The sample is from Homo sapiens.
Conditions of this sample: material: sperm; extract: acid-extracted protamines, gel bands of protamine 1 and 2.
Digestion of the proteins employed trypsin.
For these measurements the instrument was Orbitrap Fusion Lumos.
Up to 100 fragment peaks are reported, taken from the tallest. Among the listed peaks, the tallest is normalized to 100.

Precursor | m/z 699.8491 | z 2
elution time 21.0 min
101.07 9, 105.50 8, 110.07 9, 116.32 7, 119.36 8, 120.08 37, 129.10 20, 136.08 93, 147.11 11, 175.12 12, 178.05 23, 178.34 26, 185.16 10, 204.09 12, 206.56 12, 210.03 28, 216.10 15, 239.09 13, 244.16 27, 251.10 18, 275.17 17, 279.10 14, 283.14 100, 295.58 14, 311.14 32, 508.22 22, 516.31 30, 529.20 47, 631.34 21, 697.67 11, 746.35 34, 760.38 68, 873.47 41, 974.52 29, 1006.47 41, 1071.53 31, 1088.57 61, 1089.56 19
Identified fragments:
101.07 → immonium Q
120.08 → immonium F
129.10 → y1-H2O
136.08 → immonium Y
147.11 → y1
216.10 → int(NT)
275.17 → y2
283.14 → a2
311.14 → b2
508.22 → b4-H2O
516.31 → y4
631.34 → y5
760.38 → y6
873.47 → y7
974.52 → y8
1071.53 → y9-NH3
1088.57 → y9
Proposed peptides:
1. YFNTIEDLQQK [0.99]
Modifications: none
Chemical formula: C63H95N15O21
Theoretical neutral mass: 1397.6827 Da
Matched intensity: 62%
Bonds covered: 8 of 10
Organism: Homo sapiens
Measured neutral mass: 1397.684 Da